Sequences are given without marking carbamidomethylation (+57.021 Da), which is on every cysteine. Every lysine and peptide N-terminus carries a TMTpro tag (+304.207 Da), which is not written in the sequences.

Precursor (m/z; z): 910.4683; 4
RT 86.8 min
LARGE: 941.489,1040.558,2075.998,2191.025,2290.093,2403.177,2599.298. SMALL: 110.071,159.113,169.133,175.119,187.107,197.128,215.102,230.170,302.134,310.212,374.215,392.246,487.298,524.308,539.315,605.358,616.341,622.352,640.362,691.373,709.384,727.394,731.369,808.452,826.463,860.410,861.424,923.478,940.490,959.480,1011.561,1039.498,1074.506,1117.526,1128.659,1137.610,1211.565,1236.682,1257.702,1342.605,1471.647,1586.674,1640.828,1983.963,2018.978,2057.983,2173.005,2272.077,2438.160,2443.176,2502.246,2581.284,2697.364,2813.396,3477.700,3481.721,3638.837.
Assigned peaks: 175.119 [y1] | 374.215 [y3] | 487.298 [y4] | 616.341 [y5] | 731.369 [y6] | 860.410 [y7] | 959.480 [y8] | 1074.506 [y9] | 1211.565 [y10] | 1342.605 [y11] | 1471.647 [y12] | 1586.674 [y13] | 2018.978 [y14] | 2075.998 [y15] | 2191.025 [y16] | 2290.093 [y17] | 2403.177 [y18] | 2502.246 [y19] | 2599.298 [y20] | 2813.396 [y22] | 392.246 [b1] | 539.315 [b2] | 640.362 [b3] | 727.394 [b4] | 826.463 [b5] | 941.489 [b6] | 1040.558 [b7] | 1137.610 [b8] | 1236.682 [b9] | 2057.983 [y15-H2O] | 2173.005 [y16-H2O] | 2272.077 [y17-H2O] | 2581.284 [y20-H2O] | 622.352 [b3-H2O] | 709.384 [b4-H2O] | 808.452 [b5-H2O] | 923.478 [b6-H2O] | 3638.837 [parent] | 159.113 [int SV-CO] | 169.133 [int VP-CO] | 187.107 [int SV] | 197.128 [int VP] | 215.102 [int VD] | 302.134 [int SVD] | 310.212 [int PVI] | 524.308 [int PVIVN(deam)] | 605.358 [int N(deam)GK] | 110.071 [Imm-H]
Best hit: SFTSVDVPVIVN(deam)GKDEMHDVEDELAQR
Confidence: 0.99
Theoretical neutral mass: 3637.8431 Da
Precursor error: +0.3 ppm
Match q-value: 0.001
Species: Rattus norvegicus
Precursor neutral mass: 3637.844 Da
Stretches of unproven order: A25-Q26

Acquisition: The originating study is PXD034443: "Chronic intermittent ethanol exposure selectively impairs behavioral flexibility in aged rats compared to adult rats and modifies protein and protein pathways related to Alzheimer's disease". The biological source of the sample is Rattus norvegicus. Sample details: material: hippocampus; time: young adult (8 weeks old at start); tmt mix: ethanol gavage and water gavage rats; fraction: 19. Protein cleavage by trypsin. MS used: Q Exactive HF.